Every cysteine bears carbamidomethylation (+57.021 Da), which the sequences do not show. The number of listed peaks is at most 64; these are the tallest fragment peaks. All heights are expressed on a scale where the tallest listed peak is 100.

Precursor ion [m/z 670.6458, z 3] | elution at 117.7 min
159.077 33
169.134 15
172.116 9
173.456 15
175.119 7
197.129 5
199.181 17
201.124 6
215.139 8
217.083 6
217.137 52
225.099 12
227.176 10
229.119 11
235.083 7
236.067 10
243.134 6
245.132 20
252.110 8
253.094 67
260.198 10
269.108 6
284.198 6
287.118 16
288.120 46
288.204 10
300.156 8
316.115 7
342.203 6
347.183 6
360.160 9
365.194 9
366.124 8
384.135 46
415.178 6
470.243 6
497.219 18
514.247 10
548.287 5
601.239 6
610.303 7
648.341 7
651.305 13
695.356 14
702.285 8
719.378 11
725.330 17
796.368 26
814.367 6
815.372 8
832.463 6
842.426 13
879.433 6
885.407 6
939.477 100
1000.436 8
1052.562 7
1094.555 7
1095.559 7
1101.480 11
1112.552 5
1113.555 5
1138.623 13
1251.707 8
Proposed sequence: DHMILDALTDAYHNIHM (prob. 0.99)
Molecular formula: C87H132N24O27S2
Error: +1.0 ppm
Matched intensity: 40%
Bonds covered: 13 of 16
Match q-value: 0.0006
Source protein: Acetyl-CoA C-acetyltransferase (atoB, D5RE94)
Residues: 142-158
Stretches of unproven order: D1-H2, N14-I15, H16-M17
Fragment annotation: y2 (287.118), y4 (514.247), y5 (651.305), y6 (814.367), y7 (885.407), y8 (1000.436), y9 (1101.480), b2 (253.094), b3 (384.135), b4 (497.219), b5 (610.303), b6 (725.330), b7 (796.368), y2-H2O (269.108), b2-H2O (235.083), b3-H2O (366.124), a2 (225.099), int(TDA) (288.120), int(LDA) (300.156), int(ILD) (342.203), int(HNI) (365.194)

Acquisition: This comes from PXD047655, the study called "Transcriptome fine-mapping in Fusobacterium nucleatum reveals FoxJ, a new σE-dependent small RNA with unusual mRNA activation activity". Species: Fusobacterium nucleatum subsp. nucleatum ATCC 23726. Conditions of this sample: strain: ATCC 23726; material: cells; genome: NZ_CP028109.1. Digestion enzyme: trypsin. The instrument was Orbitrap Fusion, and the fragmentation method was HCD.